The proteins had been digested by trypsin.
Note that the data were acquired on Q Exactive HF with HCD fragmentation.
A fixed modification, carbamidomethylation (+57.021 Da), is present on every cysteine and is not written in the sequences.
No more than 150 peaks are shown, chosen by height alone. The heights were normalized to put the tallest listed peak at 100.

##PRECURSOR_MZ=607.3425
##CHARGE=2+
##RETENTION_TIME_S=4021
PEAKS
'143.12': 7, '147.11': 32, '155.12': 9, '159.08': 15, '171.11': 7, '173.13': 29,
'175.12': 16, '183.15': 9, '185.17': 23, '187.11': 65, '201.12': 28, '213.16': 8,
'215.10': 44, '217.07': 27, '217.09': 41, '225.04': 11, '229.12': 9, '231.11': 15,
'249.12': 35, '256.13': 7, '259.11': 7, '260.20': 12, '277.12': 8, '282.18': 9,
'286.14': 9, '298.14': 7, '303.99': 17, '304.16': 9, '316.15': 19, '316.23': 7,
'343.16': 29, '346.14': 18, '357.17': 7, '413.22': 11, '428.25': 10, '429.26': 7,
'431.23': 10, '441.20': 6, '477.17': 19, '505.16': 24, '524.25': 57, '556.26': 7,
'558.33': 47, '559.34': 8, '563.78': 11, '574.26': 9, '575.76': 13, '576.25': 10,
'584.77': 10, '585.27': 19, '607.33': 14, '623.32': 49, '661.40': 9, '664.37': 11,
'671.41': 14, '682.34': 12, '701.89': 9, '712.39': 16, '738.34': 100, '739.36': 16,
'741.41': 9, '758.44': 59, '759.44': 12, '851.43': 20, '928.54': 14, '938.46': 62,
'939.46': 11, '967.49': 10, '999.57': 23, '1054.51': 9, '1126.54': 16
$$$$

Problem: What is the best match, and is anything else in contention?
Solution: DVAGISLPTNVK
Confidence: very high, 99%
Runners-up: none

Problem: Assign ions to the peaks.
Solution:
a2 187.11
y7 758.44
y5 558.33
b2 215.10
y1 147.11
b4 343.16
y6 671.41
y9 928.54
y7 M+1 759.44
b3 286.14
y7-NH3 741.41
Probable co-eluting peptide: EFSIDVGYER [z=2] - y1 175.12, b2 277.12, y2 304.16, y4 524.25, y5 623.32, y6 738.34, y7 851.43, y8 938.46